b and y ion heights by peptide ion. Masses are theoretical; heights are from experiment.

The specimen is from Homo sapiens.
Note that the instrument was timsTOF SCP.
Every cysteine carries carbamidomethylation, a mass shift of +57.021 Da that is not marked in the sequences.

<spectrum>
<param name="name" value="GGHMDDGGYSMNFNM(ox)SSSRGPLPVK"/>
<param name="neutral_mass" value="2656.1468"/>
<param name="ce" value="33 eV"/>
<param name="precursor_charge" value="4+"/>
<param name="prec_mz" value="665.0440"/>
<peak_mz>343.23 489.17 498.18 613.20 644.84 718.37 727.25 775.39 884.43 890.31 977.34</peak_mz>
<rel>8423 6143 5088 4473 9121 10000 6841 5879 9561 3333 5879</rel>
<annotation>"y3" "b10^2" "b5" "b6" "y12^2" "y13^2" "b8" "y14^2" "y16^2" "b9" "b10"</annotation>
</spectrum>

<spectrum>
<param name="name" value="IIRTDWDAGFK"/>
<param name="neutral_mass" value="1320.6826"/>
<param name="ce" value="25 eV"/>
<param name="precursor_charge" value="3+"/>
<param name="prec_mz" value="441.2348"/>
<peak_mz>294.18 351.20 383.28 422.24 537.27 548.26 599.35 604.81 723.35 1028.52</peak_mz>
<rel>4634 7075 10000 6099 8047 6665 5933 7642 3252 4714</rel>
<annotation>"y2" "y3" "b3" "y4" "y5" "y9^2" "b5" "y10^2" "y6" "b9"</annotation>
</spectrum>

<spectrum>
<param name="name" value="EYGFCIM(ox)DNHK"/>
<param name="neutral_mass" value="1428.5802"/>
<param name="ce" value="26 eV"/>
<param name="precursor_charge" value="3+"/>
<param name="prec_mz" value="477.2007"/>
<peak_mz>387.18 398.21 467.20 497.20 513.24 540.73 569.24 660.28 773.36 933.39</peak_mz>
<rel>8110 1302 6863 4734 2544 4558 10000 7159 6094 6154</rel>
<annotation>"y6^2" "y3" "y7^2" "b4" "y4" "y8^2" "y9^2" "y5" "y6" "y7"</annotation>
</spectrum>

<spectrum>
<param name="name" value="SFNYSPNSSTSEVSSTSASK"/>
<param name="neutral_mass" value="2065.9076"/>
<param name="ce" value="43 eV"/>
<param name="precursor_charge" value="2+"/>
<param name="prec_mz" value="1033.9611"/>
<peak_mz>234.14 235.11 305.18 349.15 392.21 493.26 512.21 580.29 599.25 667.33 766.39 810.34 895.44 897.37 982.47 984.41 1083.52 1085.45 1170.55 1172.49 1257.58 1468.68 1487.63 1555.71</peak_mz>
<rel>4055 6777 5054 2500 5669 3555 5557 5278 10000 3833 3057 3000 3167 1055 4778 2389 3167 2944 3723 500 1777 2389 1333 2389</rel>
<annotation>"y2" "b2" "y3" "b3" "y4" "y5" "b4" "y6" "b5" "y7" "y8" "b7" "y9" "b8" "y10" "b9" "y11" "b10" "y12" "b11" "y13" "y15" "b14" "y16"</annotation>
</spectrum>

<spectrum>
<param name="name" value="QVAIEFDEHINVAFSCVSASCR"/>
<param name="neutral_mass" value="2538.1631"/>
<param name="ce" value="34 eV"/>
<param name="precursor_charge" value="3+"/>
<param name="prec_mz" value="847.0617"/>
<peak_mz>228.13 299.17 412.26 541.30 999.94 1064.46 1121.01 1156.53</peak_mz>
<rel>7881 9746 10000 6357 5000 8477 7456 6440</rel>
<annotation>"b2" "b3" "b4" "b5" "y17^2" "y18^2" "y19^2" "y20^2"</annotation>
</spectrum>

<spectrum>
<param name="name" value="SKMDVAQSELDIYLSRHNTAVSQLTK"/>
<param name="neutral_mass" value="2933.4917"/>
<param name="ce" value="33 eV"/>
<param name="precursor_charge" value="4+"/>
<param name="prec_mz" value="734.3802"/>
<peak_mz>248.16 347.17 380.69 462.20 488.72 489.30 545.27 561.27 576.34 602.78 632.31 659.32 671.37 675.40 727.91 746.44 760.37 809.44 847.40 847.49 865.98 923.49 976.44 980.04 987.49 1223.61</peak_mz>
<rel>5576 3088 5347 4194 2810 3364 6914 5347 2903 6128 3364 3135 5117 4792 3547 2766 5762 4932 3457 2903 3364 6128 1981 10000 4285 4331</rel>
<annotation>"y2" "b3" "b7^2" "b4" "b9^2" "y4" "b10^2" "b5" "y5" "b11^2" "b6" "b12^2" "y12^2" "y6" "y13^2" "y7" "b7" "y14^2" "b8" "y8" "y15^2" "y16^2" "b9" "y17^2" "b17^2" "b22^2"</annotation>
</spectrum>

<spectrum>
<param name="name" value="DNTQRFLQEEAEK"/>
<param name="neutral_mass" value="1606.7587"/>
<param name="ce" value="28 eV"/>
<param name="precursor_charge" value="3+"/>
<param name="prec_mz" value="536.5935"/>
<peak_mz>230.08 347.19 476.24 497.25 566.77 575.30 605.28 615.28 639.33 689.85 731.33 733.34 746.87 762.35 846.42 875.44</peak_mz>
<rel>7466 8115 4871 4351 9609 4934 10000 3572 3831 8833 8960 10000 4285 5259 4417 3896</rel>
<annotation>"b2" "y3" "y4" "y8^2" "b9^2" "y9^2" "y5" "b5" "y10^2" "y11^2" "b12^2" "y6" "y12^2" "b6" "y7" "b7"</annotation>
</spectrum>

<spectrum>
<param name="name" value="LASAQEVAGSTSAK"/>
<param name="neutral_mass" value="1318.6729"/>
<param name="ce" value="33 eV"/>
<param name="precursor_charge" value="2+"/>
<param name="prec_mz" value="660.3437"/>
<peak_mz>272.16 305.18 343.20 406.23 471.26 493.26 550.28 600.30 621.32 699.37 720.39 849.43 977.49 1048.53 1135.56 1206.60</peak_mz>
<rel>4299 2749 3101 2983 3831 1053 7573 2280 5410 3071 3889 10000 1433 2368 1082 1169</rel>
<annotation>"b3" "y3" "b4" "y4" "b5" "y5" "y6" "b6" "y7" "b7" "y8" "y9" "y10" "y11" "y12" "y13"</annotation>
</spectrum>

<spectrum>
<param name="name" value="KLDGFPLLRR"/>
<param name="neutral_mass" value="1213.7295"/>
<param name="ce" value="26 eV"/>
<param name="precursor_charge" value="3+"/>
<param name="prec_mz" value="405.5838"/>
<peak_mz>401.26 429.77 487.28 543.82 561.30 654.44 858.53</peak_mz>
<rel>7744 7676 10000 5068 3662 5068 3804</rel>
<annotation>"y6^2" "y7^2" "y8^2" "y9^2" "b5" "y5" "y7"</annotation>
</spectrum>